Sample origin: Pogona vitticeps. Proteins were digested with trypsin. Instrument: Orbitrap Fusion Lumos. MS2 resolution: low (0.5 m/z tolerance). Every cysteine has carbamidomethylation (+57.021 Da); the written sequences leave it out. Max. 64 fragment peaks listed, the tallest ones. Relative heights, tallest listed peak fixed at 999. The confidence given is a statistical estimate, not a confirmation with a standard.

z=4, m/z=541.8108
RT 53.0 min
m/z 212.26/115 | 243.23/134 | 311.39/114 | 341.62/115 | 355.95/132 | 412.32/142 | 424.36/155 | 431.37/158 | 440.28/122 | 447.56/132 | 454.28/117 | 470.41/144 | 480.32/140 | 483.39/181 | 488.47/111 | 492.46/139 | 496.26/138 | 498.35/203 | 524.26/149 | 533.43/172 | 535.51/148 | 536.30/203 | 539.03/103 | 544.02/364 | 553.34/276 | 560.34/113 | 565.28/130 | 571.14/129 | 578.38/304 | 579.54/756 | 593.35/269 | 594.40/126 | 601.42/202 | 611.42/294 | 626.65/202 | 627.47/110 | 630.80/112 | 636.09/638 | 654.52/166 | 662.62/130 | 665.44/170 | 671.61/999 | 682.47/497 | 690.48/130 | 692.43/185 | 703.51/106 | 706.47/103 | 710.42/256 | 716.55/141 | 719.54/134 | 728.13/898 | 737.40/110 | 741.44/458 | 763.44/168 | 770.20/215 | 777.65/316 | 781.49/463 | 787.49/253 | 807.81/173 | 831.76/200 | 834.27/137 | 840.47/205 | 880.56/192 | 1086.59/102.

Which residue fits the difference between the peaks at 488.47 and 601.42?
Gap 112.95: leucine or isoleucine (L/I), residue mass 113.08.

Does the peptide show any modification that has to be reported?
Modifications to report: none.

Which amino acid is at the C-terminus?
R (arginine).

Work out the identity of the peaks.
y4 488.47, b5 498.35, y10²⁺ 544.02, y11²⁺ 579.54, b6-H2O 593.35, b6-H2O isotope 594.40, y5 601.42, b6 611.42, y12²⁺ 636.09, y13²⁺ 671.61, a7 682.47, b7-H2O 692.43, b7 710.42, y14²⁺ 728.13, y15²⁺ 777.65, y7 787.49, y16²⁺ 834.27, y10 1086.59

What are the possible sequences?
{"QASPNIVIALAGNKADLANKR": "near certain, 99%"}

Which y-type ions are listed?
y4, y5, y7, y10, y11, y12, y13, y14, y15 and y16.

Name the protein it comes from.
Ras-related protein Rab-5A (RAB5A, A0A6J0UUW2), residues 121 to 141 (not unique: other genes encoding it, 1).